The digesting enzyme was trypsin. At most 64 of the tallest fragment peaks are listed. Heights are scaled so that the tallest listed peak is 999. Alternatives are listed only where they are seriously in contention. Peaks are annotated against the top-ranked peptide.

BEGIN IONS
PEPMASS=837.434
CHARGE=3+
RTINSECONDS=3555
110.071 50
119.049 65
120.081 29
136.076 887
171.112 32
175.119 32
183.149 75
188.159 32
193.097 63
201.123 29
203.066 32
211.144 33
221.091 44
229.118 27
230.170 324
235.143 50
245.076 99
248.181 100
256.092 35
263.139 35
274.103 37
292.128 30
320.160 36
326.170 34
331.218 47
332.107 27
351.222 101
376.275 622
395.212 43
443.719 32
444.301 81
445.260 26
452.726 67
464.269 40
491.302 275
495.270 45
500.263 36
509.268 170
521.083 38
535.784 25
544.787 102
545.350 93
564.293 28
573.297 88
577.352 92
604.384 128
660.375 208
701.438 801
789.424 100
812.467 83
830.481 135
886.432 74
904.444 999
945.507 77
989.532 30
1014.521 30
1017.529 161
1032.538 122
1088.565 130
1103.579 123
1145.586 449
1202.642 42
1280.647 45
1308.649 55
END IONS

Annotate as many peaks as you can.
  376.28 y1
  491.30 y2
  604.38 y3
  701.44 y4
  351.22 y4 2+
  830.48 y5
  945.51 y6
  1032.54 y7
  1103.58 y8
  1202.64 y9
  331.22 b1
  444.30 b2
  545.35 b3
  660.38 b4
  789.42 b5
  904.44 b6
  1017.53 b7
  1088.57 b8
  1145.59 b9
  1308.65 b10
  812.47 y5-H2O
  1014.52 y7-H2O
  886.43 b6-H2O
  989.53 a7
  1280.65 a10
  171.11 int. VA
  183.15 int. PL-CO
  193.10 int. GY-CO
  201.12 int. DI-CO
  203.07 int. SD
  211.14 int. PL
  221.09 int. GY
  229.12 int. DI
  235.14 int. YV-CO
  245.08 int. DE
  256.09 int. ASD-H2O
  263.14 int. YV
  274.10 int. ASD
  292.13 int. AGY
  320.16 int. GYV
  326.17 int. PLD
  332.11 int. SDE
  136.08 immonium Y
  230.17 intact tag

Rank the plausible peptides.
[TMT6plex]-TLTDEDIAGYVASDEPLDK[TMT6plex]
ID confidence: firm
Next best: nothing close

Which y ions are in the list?
y1, y2, y3, y4, y5, y6, y7, y8 and y9.